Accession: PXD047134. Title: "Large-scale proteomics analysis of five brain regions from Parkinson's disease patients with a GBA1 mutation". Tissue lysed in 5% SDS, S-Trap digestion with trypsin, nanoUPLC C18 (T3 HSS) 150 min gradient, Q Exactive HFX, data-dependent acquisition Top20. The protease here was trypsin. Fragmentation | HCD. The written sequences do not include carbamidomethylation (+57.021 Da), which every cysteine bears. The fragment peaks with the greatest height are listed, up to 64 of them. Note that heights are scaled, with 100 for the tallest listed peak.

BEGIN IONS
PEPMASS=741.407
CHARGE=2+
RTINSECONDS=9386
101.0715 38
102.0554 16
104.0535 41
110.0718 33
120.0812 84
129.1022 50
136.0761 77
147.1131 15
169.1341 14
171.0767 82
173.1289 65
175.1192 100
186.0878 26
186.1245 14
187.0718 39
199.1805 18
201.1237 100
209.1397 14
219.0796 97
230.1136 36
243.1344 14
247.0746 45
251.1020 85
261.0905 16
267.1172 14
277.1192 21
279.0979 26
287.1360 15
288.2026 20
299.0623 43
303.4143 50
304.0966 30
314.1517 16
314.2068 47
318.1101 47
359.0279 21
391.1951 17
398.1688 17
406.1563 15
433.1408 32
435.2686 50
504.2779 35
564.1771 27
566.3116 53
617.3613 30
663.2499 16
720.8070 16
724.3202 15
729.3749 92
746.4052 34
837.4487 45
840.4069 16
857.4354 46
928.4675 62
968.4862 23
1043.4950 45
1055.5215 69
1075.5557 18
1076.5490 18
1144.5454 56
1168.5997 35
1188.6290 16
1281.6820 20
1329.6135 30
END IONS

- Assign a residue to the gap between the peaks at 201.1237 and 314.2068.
  Measured gap 113.0831 versus residue mass 113.0841: a match to leucine or isoleucine (L/I).

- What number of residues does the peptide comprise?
  Its length is 13 residues.

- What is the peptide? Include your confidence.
  1. TVLLSMGTIDLYR (very high)

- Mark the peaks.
  175.12,y1
201.12,b2
136.08,immonium Y
1055.52,y9
173.13,a2
314.21,b3
837.45,y7
104.05,immonium M
1168.60,y10
968.49,y8
1281.68,y11
Apparently also in the isolation window: DMGEMVTQGQTDAQYMFLR (3+), giving b2 247.07, y2 288.20, b3 304.10, b4 433.14, y3 435.27, b5 564.18, y4 566.31, b6 663.25, y5 729.37, y6 857.44, y7 928.47, y8 1043.50, y9 1144.55